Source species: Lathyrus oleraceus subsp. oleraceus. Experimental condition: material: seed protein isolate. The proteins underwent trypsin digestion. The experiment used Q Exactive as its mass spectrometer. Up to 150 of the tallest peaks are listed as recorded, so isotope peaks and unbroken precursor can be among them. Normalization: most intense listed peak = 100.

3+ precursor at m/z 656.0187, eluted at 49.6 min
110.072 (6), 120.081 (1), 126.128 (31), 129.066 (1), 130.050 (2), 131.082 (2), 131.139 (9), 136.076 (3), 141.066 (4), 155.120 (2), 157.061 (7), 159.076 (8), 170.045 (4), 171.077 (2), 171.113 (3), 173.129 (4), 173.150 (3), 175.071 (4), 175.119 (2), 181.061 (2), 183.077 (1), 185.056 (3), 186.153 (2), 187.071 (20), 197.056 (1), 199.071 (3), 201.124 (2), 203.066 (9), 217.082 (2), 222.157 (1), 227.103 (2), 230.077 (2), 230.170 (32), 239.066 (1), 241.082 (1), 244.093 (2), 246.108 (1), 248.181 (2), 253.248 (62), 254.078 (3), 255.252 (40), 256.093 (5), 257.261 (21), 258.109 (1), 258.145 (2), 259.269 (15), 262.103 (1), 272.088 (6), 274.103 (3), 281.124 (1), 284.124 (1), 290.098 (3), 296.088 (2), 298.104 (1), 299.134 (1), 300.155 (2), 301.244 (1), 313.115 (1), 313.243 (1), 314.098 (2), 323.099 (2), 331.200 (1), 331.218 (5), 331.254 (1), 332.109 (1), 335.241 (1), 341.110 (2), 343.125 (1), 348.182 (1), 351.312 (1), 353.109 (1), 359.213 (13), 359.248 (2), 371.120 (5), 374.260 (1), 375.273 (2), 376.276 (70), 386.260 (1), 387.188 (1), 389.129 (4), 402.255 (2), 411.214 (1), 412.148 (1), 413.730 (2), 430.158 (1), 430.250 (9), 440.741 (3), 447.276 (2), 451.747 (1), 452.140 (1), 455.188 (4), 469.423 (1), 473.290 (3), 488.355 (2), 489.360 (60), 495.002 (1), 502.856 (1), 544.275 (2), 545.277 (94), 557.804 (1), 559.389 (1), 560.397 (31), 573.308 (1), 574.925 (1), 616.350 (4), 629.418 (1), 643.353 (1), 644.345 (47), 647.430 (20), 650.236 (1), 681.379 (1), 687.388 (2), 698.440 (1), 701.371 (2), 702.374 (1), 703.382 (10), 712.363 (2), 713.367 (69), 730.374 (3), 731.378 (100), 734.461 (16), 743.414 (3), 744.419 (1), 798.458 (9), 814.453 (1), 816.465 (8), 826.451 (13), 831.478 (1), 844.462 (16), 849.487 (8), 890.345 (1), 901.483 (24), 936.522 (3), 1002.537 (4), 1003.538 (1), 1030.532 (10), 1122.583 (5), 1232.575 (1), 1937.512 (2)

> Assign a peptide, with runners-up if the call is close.
(tmt)-EADVSIGESDSSALK(tmt) 0.99

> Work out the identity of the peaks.
tag reporter at 126.128, int. SA-CO at 131.082, tag reporter at 131.139, int. SA-H2O at 141.066, int. SS-H2O at 157.061, int. SA at 159.076, int. IG at 171.113, int. SI-CO at 173.129, int. SS at 175.071, int. SD-H2O at 185.056, int. AD at 187.071, int. ES-H2O at 199.071, int. SI at 201.124, int. SD at 203.066, int. ES at 217.082, cleaved tag at 230.170, int. SSA at 246.108, int. GES-H2O at 256.093, int. SIG at 258.145, int. SDS-H2O at 272.088, int. GES at 274.103, int. SDS at 290.098, int. IGE at 300.155, int. ESD-H2O at 314.098, a_1 at 331.218, int. ESD at 332.109, b_1 at 359.213, y_1-NH3 at 359.248, y_1 at 376.276, int. SIGE at 387.188, int. GESD at 389.129, a_2 at 402.255, b_2 at 430.250, y_2 at 489.360, b_3 at 545.277, y_3 at 560.397, a_4 at 616.350, y_4-H2O at 629.418, b_4 at 644.345, y_4 at 647.430, a_5 at 703.382, b_5-H2O at 713.367, b_5 at 731.378, y_5 at 734.461, a_6 at 816.465, b_6-H2O at 826.451, y_6-H2O at 831.478, b_6 at 844.462, y_6 at 849.487, b_7 at 901.483, y_7 at 936.522, a_8 at 1002.537, a_8 M+1 at 1003.538, b_8 at 1030.532, y_9 at 1122.583, b_10 at 1232.575

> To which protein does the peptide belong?
Uncharacterized protein (KIW84_050848, A0A9D4WKU0, Pisum sativum), residues 23 to 37.